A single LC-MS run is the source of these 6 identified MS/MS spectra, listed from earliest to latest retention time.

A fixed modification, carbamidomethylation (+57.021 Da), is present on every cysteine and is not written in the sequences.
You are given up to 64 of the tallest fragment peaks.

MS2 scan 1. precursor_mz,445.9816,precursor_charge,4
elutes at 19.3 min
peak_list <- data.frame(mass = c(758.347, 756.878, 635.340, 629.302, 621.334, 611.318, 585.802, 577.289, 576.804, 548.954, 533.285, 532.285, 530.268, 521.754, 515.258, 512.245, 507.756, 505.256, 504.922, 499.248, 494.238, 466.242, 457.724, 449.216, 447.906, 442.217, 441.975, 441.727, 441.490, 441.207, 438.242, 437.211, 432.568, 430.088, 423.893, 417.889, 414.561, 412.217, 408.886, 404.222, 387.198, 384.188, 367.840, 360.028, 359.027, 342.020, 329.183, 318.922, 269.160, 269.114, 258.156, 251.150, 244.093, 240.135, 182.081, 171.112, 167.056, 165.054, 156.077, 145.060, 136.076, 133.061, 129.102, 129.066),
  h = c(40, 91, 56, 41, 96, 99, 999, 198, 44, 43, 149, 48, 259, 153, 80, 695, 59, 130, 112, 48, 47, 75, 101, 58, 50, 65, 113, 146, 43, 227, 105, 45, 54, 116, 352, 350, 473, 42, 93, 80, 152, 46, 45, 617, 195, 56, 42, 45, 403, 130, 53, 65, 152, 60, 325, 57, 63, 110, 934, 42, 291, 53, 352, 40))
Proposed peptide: RTEQNERQKVAGDLH
ID confidence: 0.99
Chemical formula: C72H121N27O26
Taxon: Homo sapiens
Labelled peaks: int(AG) at 129.066, y1 at 156.077, int(VA) at 171.112, int(NE) at 244.093, y2-H2O at 251.150, b2 at 258.156, y2 at 269.160, y3 at 384.188, b3 at 387.198, b10+++ at 423.893, y4 at 441.207, precursor-NH3++++ at 441.727, precursor-NH3++++ isotope at 441.975, b7-NH3++ at 449.216, b7++ at 457.724, y5-H2O at 494.238, b13+++ at 504.922, b13+++ isotope at 505.256, y5 at 512.245, b4 at 515.258, b8++ at 521.754, y10++ at 576.804, b9-NH3++ at 577.289, b9++ at 585.802, y6 at 611.318, b5 at 629.302, b10++ at 635.340, b13++ at 756.878, b6 at 758.347

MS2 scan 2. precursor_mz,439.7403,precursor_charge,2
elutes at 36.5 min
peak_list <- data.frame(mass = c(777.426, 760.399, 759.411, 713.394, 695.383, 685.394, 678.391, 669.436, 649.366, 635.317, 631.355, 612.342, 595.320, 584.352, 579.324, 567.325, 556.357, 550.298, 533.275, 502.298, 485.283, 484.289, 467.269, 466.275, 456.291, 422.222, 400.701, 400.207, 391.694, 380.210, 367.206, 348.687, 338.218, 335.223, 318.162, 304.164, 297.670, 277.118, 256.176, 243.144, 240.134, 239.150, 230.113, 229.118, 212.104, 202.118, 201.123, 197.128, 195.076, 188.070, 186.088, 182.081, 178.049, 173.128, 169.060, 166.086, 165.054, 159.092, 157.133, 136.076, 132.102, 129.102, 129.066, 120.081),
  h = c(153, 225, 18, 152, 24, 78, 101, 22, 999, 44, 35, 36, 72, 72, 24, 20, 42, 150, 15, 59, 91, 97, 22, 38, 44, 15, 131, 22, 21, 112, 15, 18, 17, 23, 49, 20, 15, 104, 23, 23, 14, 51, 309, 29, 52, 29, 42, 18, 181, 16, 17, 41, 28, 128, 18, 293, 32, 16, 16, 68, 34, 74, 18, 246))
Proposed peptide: TQVRVEF
ID confidence: 0.99
Chemical formula: C39H63N11O12
Taxon: Homo sapiens
Labelled peaks: immonium F at 120.081, y1 at 166.086, int(VE-CO) at 201.123, a2 at 202.118, b2-H2O at 212.104, int(VE) at 229.118, b2 at 230.113, b4++ at 243.144, int(VR) at 256.176, y2-H2O at 277.118, b6-NH3++ at 348.687, y6-H2O++ at 380.210, b4-H2O at 467.269, int(VRVE) at 484.289, b4 at 485.283, y4-NH3 at 533.275, y4 at 550.298, a5 at 556.357, b5-NH3 at 567.325, b5 at 584.352, y5-H2O at 631.355, y5 at 649.366, a6 at 685.394, b6-H2O at 695.383, b6 at 713.394, y6-H2O at 759.411, y6-NH3 at 760.399, y6 at 777.426

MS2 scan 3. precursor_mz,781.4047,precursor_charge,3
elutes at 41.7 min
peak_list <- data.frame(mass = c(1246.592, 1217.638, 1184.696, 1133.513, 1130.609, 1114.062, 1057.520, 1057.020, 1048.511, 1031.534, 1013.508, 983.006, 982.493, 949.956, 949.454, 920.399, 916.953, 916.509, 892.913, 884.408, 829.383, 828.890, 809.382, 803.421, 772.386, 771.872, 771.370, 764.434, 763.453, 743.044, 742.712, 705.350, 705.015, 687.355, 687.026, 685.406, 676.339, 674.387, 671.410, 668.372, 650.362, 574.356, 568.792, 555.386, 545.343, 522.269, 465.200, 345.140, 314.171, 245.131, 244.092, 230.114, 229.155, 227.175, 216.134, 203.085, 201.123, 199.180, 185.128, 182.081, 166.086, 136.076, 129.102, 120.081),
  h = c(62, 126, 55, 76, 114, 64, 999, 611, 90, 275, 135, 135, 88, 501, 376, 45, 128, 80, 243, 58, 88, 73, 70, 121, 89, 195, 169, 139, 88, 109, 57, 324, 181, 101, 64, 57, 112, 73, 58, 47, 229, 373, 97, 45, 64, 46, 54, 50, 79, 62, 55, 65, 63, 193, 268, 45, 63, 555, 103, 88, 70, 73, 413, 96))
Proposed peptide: LISKLQDEFENRTRNVDVY with an M+3 precursor
ID confidence: 0.90
Chemical formula: C102H163N29O34
Taxon: Homo sapiens
Labelled peaks: immonium F at 120.081, immonium Y at 136.076, y1 at 182.081, a2 at 199.180, b2 at 227.175, int(VDV) at 314.171, b5 at 555.386, y9++ at 568.792, y17+++ at 705.015, y17+++ isotope at 705.350, y18+++ at 742.712, y18+++ isotope at 743.044, y12++ at 771.370, y12++ isotope at 771.872, y13++ at 828.890, y14-NH3++ at 884.408, y14++ at 892.913, y15++ at 949.454, y15++ isotope at 949.956, y16++ at 1013.508, y17-NH3++ at 1048.511, y17++ at 1057.020, y17++ isotope at 1057.520

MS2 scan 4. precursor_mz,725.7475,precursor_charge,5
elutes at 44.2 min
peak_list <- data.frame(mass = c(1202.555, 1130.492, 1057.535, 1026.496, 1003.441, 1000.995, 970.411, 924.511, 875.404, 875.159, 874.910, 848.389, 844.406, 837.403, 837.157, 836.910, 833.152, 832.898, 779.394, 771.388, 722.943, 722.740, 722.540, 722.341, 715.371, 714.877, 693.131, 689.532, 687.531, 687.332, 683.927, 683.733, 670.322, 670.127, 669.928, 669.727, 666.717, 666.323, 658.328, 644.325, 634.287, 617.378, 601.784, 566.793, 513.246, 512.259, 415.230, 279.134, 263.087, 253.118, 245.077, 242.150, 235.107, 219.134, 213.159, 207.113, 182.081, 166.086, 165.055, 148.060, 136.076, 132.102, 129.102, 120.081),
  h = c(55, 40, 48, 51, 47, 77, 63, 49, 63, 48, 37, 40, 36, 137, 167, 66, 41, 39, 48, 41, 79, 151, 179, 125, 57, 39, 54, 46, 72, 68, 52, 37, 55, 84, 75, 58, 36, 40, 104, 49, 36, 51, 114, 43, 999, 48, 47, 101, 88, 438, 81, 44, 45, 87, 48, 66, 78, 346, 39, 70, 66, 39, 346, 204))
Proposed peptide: KNVKFPDEDEILEKDEALEDEDNKKDDGISF
ID confidence: 0.90
Chemical formula: C156H242N38O61
Taxon: Homo sapiens
Labelled peaks: immonium F at 120.081, y1 at 166.086, y2-H2O at 235.107, y2 at 253.118, b7++ at 415.230, y9++ at 512.259, b10++ at 601.784, b5 at 617.378, y11++ at 634.287, b11++ at 658.328, b12++ at 714.877, precursor-NH3^5 at 722.341, precursor-NH3^5 isotope at 722.540, precursor-NH3^5 2nd isotope at 722.740, precursor-NH3^5 3rd isotope at 722.943, b13++ at 779.394, y15++ at 848.389, y17++ at 970.411, b17++ at 1000.995, y26+++ at 1003.441, b18++ at 1057.535, b10 at 1202.555

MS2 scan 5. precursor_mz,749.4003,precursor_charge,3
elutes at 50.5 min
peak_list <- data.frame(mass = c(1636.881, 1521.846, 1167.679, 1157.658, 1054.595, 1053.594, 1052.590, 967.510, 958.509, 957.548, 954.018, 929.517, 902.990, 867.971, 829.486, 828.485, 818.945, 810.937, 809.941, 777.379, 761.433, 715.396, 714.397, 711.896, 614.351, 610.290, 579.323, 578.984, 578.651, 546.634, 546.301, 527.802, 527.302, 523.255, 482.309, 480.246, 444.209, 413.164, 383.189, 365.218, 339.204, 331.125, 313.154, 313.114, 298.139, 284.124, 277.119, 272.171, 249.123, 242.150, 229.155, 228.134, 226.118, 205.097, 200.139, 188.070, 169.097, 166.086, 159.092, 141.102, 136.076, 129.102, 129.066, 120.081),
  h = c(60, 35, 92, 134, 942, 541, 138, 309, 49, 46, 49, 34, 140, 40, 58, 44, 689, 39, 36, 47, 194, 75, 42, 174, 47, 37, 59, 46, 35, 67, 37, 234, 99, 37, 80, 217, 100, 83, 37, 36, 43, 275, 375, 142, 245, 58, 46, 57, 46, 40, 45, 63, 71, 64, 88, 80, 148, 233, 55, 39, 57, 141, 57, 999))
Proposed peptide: AKSKIERVNMPPAVDPAEFF
ID confidence: 0.90
Chemical formula: C102H160N26O29S
Taxon: Homo sapiens
Labelled peaks: immonium F at 120.081, int(PA-CO) at 141.102, y1 at 166.086, int(PA) at 169.097, b2 at 200.139, int(EF-CO) at 249.123, int(EF) at 277.119, int(DPA) at 284.124, int(PAE) at 298.139, y2 at 313.154, int(PPAV) at 365.218, int(PAVD) at 383.189, int(DPAE) at 413.164, int(PPAVD) at 480.246, b10++ at 579.323, y5 at 610.290, b13++ at 711.896, b14++ at 761.433, b15-H2O++ at 809.941, b15++ at 818.945, b17++ at 902.990, b18-H2O++ at 958.509, b18++ at 967.510, b14 at 1521.846, b15 at 1636.881

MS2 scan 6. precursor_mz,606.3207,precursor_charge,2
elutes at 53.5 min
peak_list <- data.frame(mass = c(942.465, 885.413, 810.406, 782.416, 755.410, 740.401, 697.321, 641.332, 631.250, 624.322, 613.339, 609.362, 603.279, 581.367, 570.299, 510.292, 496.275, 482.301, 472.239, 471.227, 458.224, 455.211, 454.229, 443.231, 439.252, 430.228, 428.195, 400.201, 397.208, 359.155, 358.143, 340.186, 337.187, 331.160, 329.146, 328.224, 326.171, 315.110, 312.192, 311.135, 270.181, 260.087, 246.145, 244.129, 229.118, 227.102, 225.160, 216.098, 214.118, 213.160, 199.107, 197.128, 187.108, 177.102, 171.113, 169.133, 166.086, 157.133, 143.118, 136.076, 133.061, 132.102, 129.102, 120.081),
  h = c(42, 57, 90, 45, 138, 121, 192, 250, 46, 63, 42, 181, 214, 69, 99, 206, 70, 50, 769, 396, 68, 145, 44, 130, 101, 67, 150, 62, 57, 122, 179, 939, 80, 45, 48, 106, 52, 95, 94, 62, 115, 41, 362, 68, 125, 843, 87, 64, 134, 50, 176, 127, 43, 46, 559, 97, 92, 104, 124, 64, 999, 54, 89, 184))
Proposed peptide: VAVPEIMPELN
ID confidence: 0.99
Chemical formula: C54H90N12O17S
Taxon: Homo sapiens
Labelled peaks: y1 at 133.061, a2 at 143.118, b2 at 171.113, y2-NH3 at 229.118, y2 at 246.145, b3 at 270.181, int(VPE) at 326.171, int(PEI) at 340.186, int(MPE) at 358.143, int(AVPE) at 397.208, int(VPEI) at 439.252, y4-H2O at 454.229, y4-NH3 at 455.211, int(PEIM) at 471.227, y4 at 472.239, b5 at 496.275, a6 at 581.367, y5 at 603.279, b6 at 609.362, int(PEIMPE) at 697.321, b7 at 740.401, y8 at 942.465

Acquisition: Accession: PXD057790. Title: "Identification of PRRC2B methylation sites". Source species: Homo sapiens. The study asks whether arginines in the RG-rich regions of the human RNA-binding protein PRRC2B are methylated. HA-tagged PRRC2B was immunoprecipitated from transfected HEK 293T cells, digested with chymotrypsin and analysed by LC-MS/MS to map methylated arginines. Anti-HA immunoprecipitation from HEK 293T cells; S-trap digestion with chymotrypsin, reduction and alkylation, Oasis HLB cleanup; nanoAcquity nanoLC on Q Exactive Plus, DDA Top10; Proteome Discoverer search for arginine methylation. The protein sample was treated with chymotrypsin for digestion. The technique used to fragment the peptides was HCD.